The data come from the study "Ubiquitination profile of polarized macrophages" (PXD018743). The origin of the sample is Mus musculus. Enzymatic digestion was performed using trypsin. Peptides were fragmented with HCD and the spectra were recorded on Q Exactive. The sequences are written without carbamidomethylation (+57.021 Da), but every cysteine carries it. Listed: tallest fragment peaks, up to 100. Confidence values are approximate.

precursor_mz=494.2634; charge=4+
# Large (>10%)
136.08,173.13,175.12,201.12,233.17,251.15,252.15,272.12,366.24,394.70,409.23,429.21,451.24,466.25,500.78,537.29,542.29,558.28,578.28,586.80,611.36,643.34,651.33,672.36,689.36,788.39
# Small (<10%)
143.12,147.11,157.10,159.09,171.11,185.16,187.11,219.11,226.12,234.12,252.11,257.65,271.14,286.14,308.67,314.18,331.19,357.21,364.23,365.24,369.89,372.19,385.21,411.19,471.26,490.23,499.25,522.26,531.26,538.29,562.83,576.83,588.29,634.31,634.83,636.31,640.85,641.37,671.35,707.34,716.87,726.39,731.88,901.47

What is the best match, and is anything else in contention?
AK(+114.04)DLFIGDVIHNAGPHR
ID confidence: confident

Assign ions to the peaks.
586.80 (y11++); 788.39 (y7); 394.70 (y7++); 689.36 (b5); 651.33 (y6); 175.12 (y1); 272.12 (int. GDV); 542.29 (b4); 643.34 (y12++); 466.25 (y4); 537.29 (y5); 451.24 (y8++); 429.21 (b3); 500.78 (y9++); 251.15 (int. IH); 558.28 (y10++); 578.28 (y11-NH3++); 409.23 (y3); 385.21 (int. IGDV); 901.47 (y8); 671.35 (b5-H2O); 411.19 (b3-H2O); 252.11 (int. HN); 471.26 (int. K(+114.04)DL); 286.14 (int. IGD); 634.83 (y12-NH3++); 314.18 (b2); 634.31 (y6-NH3); 226.12 (int. AGP); 716.87 (y13++); 143.12 (int. IG-CO); 171.11 (int. IG)

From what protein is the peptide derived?
N-acetyllactosaminide beta-1,3-N-acetylglucosaminyltransferase 2 (B3GNT2, Q9Z222), residues 267 to 283.

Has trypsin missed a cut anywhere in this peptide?
Count: 0.

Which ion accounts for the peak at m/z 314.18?
The identity of the m/z 314.18 peak is b2: the first 2 residues (AK), charge 1+.

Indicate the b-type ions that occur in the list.
b2, b3, b4 and b5.